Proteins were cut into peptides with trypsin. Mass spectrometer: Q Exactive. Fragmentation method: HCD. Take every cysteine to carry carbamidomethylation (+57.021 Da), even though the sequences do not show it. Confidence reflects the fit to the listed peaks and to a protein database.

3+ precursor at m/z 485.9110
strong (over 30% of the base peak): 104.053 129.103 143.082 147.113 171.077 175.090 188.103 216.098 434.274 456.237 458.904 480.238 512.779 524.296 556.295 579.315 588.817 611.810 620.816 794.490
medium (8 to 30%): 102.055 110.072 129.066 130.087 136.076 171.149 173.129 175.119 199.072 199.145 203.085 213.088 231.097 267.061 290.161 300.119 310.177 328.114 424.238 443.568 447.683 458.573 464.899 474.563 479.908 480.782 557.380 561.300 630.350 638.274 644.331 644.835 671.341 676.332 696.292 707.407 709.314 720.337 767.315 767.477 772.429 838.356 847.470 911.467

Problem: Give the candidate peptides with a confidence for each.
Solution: NTESLGM[Oxidation]KPTAYK
Match probability: 0.99

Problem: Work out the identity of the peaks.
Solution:
m/z 147.11: y1 +K
m/z 310.18: y2 +Y
m/z 579.32: y5 +PTA
m/z 290.16: y5^2
m/z 707.41: y6 +K
m/z 911.47: y8 +GM[Oxidation]
m/z 456.24: y8^2
m/z 512.78: y9^2 +L
m/z 556.30: y10^2 +S
m/z 620.82: y11^2 +E
m/z 671.34: y12^2 +T
m/z 216.10: b2 +NT
m/z 129.10: y1-H2O
m/z 130.09: y1-NH3
m/z 561.30: y5-H2O
m/z 847.47: y8-CH4SO
m/z 424.24: y8-CH4SO^2
m/z 480.78: y9-CH4SO^2
m/z 524.30: y10-CH4SO^2
m/z 588.82: y11-CH4SO^2
m/z 611.81: y11-H2O^2
m/z 199.07: b2-NH3
m/z 328.11: b3-NH3
m/z 188.10: a2
m/z 479.91: precursor-H2O^3
m/z 480.24: precursor-NH3^3
m/z 213.09: int. TE-H2O
m/z 231.10: int. TE
m/z 102.06: E immonium
m/z 104.05: M immonium
m/z 136.08: Y immonium